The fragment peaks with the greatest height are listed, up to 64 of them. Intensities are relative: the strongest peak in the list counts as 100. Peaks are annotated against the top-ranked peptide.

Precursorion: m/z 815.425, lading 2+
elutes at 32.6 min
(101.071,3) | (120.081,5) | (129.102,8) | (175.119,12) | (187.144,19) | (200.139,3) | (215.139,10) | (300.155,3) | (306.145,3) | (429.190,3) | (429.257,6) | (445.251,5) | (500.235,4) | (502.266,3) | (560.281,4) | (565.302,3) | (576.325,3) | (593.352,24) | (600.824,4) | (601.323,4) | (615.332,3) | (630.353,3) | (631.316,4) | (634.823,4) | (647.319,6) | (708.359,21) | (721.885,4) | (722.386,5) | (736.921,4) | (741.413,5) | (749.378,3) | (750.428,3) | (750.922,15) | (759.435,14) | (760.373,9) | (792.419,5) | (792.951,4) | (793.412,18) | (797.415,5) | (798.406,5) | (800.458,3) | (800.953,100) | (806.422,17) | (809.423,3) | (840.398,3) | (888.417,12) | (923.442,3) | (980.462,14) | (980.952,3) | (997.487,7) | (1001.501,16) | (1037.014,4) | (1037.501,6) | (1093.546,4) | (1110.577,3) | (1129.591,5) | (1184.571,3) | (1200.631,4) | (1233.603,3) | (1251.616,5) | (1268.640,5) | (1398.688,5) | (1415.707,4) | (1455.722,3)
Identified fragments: y1 +R 175.12; y4 +YRV 593.35; y6 +TD 809.42; y8 +GM 997.49; y9 +L 1110.58; y11 +GT 1268.64; y11++ 634.82; y12 +F 1415.71; y12++ 708.36; b2 +TI 215.14; b10 1037.50; b13 +YRV 1455.72; y4-NH3 576.33; y7-NH3 923.44; y8-NH3 980.46; y9-NH3 1093.55; y11-NH3 1251.62; y12-NH3 1398.69; b5-H2O 502.27; a2 187.14; precursor-H2O++ 806.42; internal FGT 306.15; imm(F) 120.08
Matches:
  TIFGTLGMTDYRVR - near certain, 99%
Formula: C72H116N20O21S
Calculated monoisotopic mass: 1628.8345 Da
Matched intensity: 36%
From protein: Threonine--tRNA ligase (thrS, B2UMJ4)
Protein positions: 392-405
Taxon: Akkermansia muciniphila

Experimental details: Organism: Akkermansia muciniphila ATCC BAA-835. Experimental condition: strain: MucT (ATCC BAA-835); material: cells; medium: basal medium; treatment: vehicle control; time: 12 h. Enzyme used for proteolysis: trypsin. Acquisition details: instrument Orbitrap Exploris 480, fragmentation HCD.